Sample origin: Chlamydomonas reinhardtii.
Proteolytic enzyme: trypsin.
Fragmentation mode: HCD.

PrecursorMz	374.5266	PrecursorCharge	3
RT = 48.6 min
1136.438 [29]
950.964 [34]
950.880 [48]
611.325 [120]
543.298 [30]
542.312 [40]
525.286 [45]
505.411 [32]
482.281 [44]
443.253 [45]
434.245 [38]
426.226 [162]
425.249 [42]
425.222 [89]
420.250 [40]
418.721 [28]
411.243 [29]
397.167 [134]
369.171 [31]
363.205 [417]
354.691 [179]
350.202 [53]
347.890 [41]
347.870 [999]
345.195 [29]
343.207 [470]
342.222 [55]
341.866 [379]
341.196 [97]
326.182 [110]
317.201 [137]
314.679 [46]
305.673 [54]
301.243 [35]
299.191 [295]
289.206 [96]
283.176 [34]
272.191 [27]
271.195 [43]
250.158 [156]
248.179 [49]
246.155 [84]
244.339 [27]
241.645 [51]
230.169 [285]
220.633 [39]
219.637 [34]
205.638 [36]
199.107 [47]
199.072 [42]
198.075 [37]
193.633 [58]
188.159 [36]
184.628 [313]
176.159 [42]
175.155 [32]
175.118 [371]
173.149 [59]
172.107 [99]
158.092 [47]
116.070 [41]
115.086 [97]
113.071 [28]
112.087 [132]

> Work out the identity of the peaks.
m/z 175.118: y1
m/z 246.155: y2
m/z 343.207: y3
m/z 172.107: y3²⁺
m/z 250.158: y4²⁺
m/z 314.679: y5²⁺
m/z 363.205: y6²⁺
m/z 397.167: b1
m/z 158.092: y1-NH3
m/z 326.182: y3-NH3
m/z 482.281: y4-NH3
m/z 241.645: y4-NH3²⁺
m/z 611.325: y5-NH3
m/z 305.673: y5-H2O²⁺
m/z 354.691: y6-NH3²⁺
m/z 525.286: b3-H3PO4
m/z 341.196: b4-H3PO4²⁺
m/z 369.171: a1
m/z 341.866: precursor-H3PO4³⁺
m/z 112.087: immonium R-NH3
m/z 230.169: whole tag

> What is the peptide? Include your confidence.
(tmt)-S(ph)PERPAR - 99%

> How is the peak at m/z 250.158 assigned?
m/z 250.158 is identified as y4²⁺, representing the last 4 residues (RPAR), charge 2+.